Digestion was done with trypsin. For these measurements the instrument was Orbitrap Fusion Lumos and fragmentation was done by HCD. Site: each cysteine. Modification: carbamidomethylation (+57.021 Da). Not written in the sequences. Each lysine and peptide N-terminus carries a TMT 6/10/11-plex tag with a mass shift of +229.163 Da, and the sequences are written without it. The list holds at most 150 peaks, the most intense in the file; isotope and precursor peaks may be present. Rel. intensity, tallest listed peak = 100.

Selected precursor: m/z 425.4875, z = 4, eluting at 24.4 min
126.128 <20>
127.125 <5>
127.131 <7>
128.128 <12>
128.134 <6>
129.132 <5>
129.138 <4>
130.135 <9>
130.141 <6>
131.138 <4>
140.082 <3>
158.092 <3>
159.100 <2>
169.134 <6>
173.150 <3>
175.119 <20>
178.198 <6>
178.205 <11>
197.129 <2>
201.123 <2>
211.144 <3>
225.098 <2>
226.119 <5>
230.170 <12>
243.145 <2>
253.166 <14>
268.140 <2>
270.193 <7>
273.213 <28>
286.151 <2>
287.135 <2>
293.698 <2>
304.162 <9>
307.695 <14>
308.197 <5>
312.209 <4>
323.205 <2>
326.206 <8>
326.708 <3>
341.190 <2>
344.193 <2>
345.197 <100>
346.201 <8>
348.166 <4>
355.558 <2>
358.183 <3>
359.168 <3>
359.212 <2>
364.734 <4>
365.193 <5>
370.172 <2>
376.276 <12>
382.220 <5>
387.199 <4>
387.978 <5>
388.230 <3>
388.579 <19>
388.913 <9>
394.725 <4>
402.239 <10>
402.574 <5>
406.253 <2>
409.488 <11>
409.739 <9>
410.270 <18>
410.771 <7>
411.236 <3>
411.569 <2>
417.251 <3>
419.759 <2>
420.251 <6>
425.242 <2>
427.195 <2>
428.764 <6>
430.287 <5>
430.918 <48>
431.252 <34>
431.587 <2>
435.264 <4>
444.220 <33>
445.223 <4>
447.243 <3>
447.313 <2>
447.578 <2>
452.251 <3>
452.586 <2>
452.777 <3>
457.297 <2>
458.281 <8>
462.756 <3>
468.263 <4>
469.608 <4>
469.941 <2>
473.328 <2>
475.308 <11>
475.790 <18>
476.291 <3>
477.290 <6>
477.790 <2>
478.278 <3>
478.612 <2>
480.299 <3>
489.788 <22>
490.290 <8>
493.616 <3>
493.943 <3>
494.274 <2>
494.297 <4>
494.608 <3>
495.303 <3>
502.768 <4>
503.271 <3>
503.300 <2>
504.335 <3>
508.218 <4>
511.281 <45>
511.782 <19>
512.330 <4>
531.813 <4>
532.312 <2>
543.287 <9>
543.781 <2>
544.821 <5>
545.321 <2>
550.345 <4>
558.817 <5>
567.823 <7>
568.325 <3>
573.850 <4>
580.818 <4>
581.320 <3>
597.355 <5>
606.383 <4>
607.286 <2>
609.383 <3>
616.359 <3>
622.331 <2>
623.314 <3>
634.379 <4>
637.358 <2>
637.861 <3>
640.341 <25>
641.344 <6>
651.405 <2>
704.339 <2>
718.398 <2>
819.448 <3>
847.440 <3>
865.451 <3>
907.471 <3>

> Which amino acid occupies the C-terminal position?
That is arginine (R).

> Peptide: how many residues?
Number of residues: 12.

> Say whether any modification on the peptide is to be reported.
Yes, oxidation on M10.

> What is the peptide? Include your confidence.
DLRPQRPVGM(+15.99)ER (0.99)

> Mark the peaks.
126.128 reporter, 127.125 reporter, 127.131 reporter, 128.128 reporter, 128.134 reporter, 129.132 reporter, 129.138 reporter, 130.135 reporter, 130.141 reporter, 131.138 reporter, 158.092 y1-NH3, 175.119 y1, 230.170 cleaved tag, 286.151 y2-H2O, 287.135 y2-NH3, 304.162 y2, 307.695 b3(2+), 308.197 b3(2+) isotope, 345.197 b1, 346.201 b1 isotope, 382.220 internal-RPQ, 387.199 y3-CH4SO, 409.488 parent-CH4SO(4+), 409.739 parent-CH4SO(4+) isotope, 420.251 b5(2+), 430.287 a2, 444.220 y4-CH4SO, 445.223 y4-CH4SO isotope, 452.251 y11(3+), 452.586 y11(3+) isotope, 458.281 b2, 489.788 b6-NH3(2+), 490.290 b6-NH3(2+) isotope, 495.303 internal-LRPQ, 508.218 y4, 543.287 y5-CH4SO, 597.355 b3-NH3, 607.286 y5, 616.359 b9-NH3(2+), 640.341 y6-CH4SO, 641.344 y6-CH4SO isotope, 704.339 y6

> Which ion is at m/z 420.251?
The annotation at m/z 420.251 is b5(2+), which stands for the first 5 residues (DLRPQ), charge 2+.

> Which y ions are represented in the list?
y1, y2, y4, y5, y6 and y11.

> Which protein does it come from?
Cation-independent mannose-6-phosphate receptor (Igf2r, Q07113), residues 992 to 1003.

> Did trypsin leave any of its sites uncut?
Missed sites: 0.